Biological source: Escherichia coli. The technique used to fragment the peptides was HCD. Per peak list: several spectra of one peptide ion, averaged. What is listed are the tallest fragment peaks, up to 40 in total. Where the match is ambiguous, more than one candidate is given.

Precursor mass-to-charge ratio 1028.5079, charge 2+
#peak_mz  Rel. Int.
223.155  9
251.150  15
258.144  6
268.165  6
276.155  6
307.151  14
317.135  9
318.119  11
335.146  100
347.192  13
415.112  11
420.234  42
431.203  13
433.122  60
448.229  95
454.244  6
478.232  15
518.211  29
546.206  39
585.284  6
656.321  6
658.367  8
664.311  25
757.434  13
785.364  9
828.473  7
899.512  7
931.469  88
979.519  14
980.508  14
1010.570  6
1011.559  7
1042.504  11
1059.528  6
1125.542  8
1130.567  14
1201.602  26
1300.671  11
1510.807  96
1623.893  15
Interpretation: S[+79.9663]QHLPLVAAQPGIWMAEK [99%]
Formula: C90H143N24O27PS
Monoisotopic mass: 2055.0013 Da
Bonds covered: 11 of 17
Protein's organism: Escherichia coli
Residues the ladder does not order: S1-H3, P5-L6, P11-I13, E17-K18
Fragment annotation: 223.16 internal HL-CO, 251.15 internal HL, 258.14 y2-H2O, 268.17 internal PGI, 276.16 y2, 335.15 b3-H3PO4, 347.19 y3, 415.11 b3-H2O, 433.12 b3, 448.23 b4-H3PO4, 454.24 internal PGIW, 478.23 y4, 518.21 a4, 546.21 b4, 585.28 internal PGIWM, 656.32 internal PGIWMA, 658.37 b6-H3PO4, 664.31 y5, 757.43 b7-H3PO4, 828.47 b8-H3PO4, 899.51 b9-H3PO4, 931.47 y8, 979.52 p-H3PO4++, 1042.50 y9-NH3, 1059.53 y9, 1125.54 b10, 1130.57 y10, 1201.60 y11, 1300.67 y12, 1510.81 y14, 1623.89 y15